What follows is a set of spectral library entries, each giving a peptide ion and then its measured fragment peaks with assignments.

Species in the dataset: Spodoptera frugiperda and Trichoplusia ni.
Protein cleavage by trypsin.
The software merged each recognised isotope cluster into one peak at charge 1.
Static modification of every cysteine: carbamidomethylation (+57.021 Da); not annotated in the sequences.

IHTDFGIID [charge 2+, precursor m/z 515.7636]
[784.399]=0.34 (b7)
[766.387]=0.23 (b7-H2O)
[756.403]=0.25 (a7)
[738.390]=0.17
[671.314]=1.00 (b6)
[653.303]=0.40 (b6-H2O)
[643.319]=0.30 (a6)
[626.293]=0.08
[558.231]=0.12
[524.310]=0.08
[509.251]=0.28
[481.256]=0.15
[467.225]=0.10 (b4)
[421.172]=0.08 (int. TDFG)
[396.166]=0.52
[368.172]=0.13
[354.141]=0.11 (int. HTD)
[352.199]=0.13 (b3)
[330.169]=0.17
[251.150]=0.55 (b2)
[248.161]=0.18
[247.129]=0.46 (y2)
[239.114]=0.13 (int. HT)
[234.124]=0.17
[229.118]=0.07 (y2-H2O)
[223.155]=0.14 (a2)
[201.124]=0.08
[199.180]=0.07
[184.063]=0.19
[183.055]=0.07
[175.119]=0.21
[173.129]=0.11
[166.061]=0.15
[147.113]=0.33
[136.076]=0.17
[134.045]=0.25 (y1)
[130.086]=0.28
[129.102]=0.40
[120.081]=0.34 (imm. F)
[110.072]=0.70 (imm. H)
Est. probability: 99%

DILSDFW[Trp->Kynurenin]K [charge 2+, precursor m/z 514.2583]
[799.398]=0.18 (y6)
[686.313]=0.18 (y5)
[631.377]=0.02
[599.281]=0.05 (y4)
[484.255]=0.11 (y3)
[435.227]=0.03
[350.135]=0.03 (int. SDF)
[338.150]=0.10 (int. FW[Trp->Kynurenin])
[337.187]=0.11 (y2)
[319.176]=0.06 (y2-H2O)
[316.150]=0.09 (int. LSD)
[310.155]=0.02 (int. FW[Trp->Kynurenin]-CO)
[301.166]=0.02
[298.139]=0.04 (int. LSD-H2O)
[263.103]=0.05 (int. DF)
[235.107]=0.06 (int. DF-CO)
[229.118]=0.15 (b2)
[227.176]=0.01 (int. IL)
[203.066]=0.02 (int. SD)
[201.123]=1.00 (a2)
[199.181]=0.03 (int. IL-CO)
[191.082]=0.02
[187.144]=0.02
[184.097]=0.02
[183.113]=0.06
[175.119]=0.04
[173.129]=0.02
[165.102]=0.02
[163.087]=0.01
[156.102]=0.06
[147.113]=0.09 (y1)
[141.102]=0.05
[136.076]=0.07
[133.061]=0.02
[130.086]=0.06 (y1-NH3)
[130.065]=0.01
[129.102]=0.06 (y1-H2O)
[120.081]=0.27 (imm. F)
[110.071]=0.03
Est. probability: 90%